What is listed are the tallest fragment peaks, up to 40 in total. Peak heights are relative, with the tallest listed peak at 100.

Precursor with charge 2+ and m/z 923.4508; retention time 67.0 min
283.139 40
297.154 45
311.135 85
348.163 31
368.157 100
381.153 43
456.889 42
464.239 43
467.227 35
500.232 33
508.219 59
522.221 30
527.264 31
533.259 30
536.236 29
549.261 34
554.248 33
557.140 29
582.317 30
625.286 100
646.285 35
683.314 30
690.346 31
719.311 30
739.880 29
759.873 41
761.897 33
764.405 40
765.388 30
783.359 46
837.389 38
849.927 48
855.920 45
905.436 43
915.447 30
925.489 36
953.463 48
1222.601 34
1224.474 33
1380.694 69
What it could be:
1) FYGVSAGTAVENFGLWK (very strong)
Molecular formula: C88H124N20O24 | Explained intensity: 42% | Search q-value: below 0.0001 | Stretches of unproven order: G7-T8, A9-V10, N12-K17
Peak labels:
mz,ion
368.157,b3
625.286,b6
311.135,b2
849.927,y16++
953.463,b10
783.359,b8
759.873,y15-NH3++
764.405,y6
283.139,a2
467.227,b4
554.248,b5
690.346,y13++
536.236,b5-H2O
739.880,y14++

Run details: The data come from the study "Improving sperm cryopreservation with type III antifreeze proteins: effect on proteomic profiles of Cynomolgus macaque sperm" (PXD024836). Conditions of this sample: organism: Macaca fascicularis; material: sperm. Digestion of the proteins employed trypsin. Instrument = timsTOF Pro.